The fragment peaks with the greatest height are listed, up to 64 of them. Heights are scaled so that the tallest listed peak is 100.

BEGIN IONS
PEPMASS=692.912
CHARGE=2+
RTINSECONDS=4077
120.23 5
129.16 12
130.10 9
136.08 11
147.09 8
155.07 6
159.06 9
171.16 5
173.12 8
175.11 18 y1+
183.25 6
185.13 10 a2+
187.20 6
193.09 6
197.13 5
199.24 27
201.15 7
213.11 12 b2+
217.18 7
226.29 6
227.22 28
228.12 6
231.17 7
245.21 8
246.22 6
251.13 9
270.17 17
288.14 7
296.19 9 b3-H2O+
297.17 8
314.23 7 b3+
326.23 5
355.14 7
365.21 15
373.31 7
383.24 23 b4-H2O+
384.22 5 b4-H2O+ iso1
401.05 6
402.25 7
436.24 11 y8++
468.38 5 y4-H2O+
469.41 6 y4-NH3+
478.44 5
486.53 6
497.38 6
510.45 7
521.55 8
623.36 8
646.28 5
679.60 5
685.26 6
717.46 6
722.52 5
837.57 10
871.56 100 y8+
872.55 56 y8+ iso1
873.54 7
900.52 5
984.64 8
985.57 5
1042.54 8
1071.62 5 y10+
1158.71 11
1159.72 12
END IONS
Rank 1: VLTSLAEQGLVVR - 99%
Mods: none | Theoretical neutral mass: 1383.8086 Da | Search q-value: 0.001 | From protein: MarR-family transcriptional regulator (MSMEI_5538, I7FSZ4) | Location: 68-80 | Protein's organism: Mycolicibacterium smegmatis | Measured neutral mass: 1383.809 Da

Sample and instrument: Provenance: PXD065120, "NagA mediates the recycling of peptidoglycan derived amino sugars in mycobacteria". The sample derives from Mycolicibacterium smegmatis. The digesting enzyme was trypsin. Spectra from Orbitrap Fusion. Fragments were measured at unit resolution, so match them within 0.5 m/z.